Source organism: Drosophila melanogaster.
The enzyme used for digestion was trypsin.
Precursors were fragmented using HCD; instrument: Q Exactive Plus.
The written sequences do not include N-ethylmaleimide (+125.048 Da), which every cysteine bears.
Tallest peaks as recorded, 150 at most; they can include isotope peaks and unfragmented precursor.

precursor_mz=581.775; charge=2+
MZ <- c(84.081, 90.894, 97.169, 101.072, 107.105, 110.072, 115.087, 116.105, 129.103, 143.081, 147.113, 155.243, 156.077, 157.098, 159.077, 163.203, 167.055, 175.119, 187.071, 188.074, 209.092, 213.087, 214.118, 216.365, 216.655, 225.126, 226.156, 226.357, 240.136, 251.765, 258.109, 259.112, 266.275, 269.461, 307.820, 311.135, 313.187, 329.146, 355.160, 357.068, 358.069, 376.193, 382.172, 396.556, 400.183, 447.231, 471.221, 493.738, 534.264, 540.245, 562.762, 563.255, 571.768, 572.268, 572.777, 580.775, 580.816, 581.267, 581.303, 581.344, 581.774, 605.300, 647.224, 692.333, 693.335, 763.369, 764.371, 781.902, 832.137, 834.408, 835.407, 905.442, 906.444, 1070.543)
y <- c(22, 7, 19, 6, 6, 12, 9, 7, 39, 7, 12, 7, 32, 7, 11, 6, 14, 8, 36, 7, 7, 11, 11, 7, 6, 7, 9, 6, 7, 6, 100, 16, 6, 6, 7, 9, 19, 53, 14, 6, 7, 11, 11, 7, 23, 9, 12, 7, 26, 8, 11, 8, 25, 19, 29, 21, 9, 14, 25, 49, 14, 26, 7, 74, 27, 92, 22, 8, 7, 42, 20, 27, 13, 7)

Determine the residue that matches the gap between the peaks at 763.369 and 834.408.
The interval measures 71.039 and matches alanine (A), residue mass 71.037.

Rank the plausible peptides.
DAAAAASASASNR
Estimated probability: 99%

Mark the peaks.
{"115.087": "internal AA-CO", "143.081": "internal AA", "159.077": "a2", "175.119": "y1", "187.071": "b2", "188.074": "b2 isotope", "214.118": "internal AAA", "258.109": "b3", "259.112": "b3 isotope", "311.135": "b4-H2O", "329.146": "b4", "376.193": "y3", "382.172": "b5-H2O", "400.183": "b5", "447.231": "y4", "471.221": "b6", "534.264": "y5", "540.245": "b7-H2O", "581.774": "parent 2+", "605.300": "y6", "692.333": "y7", "693.335": "y7 isotope", "763.369": "y8", "764.371": "y8 isotope", "834.408": "y9", "835.407": "y9 isotope", "905.442": "y10", "906.444": "y10 isotope"}

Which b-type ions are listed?
b2, b3, b4, b5 and b6.

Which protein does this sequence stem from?
Ankyrin repeat and KH domain-containing protein mask (mask, Q9VCA8), residues 345 to 357; it is shared, with other genes numbering 1.

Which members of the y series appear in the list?
y1, y3, y4, y5, y6, y7, y8, y9 and y10.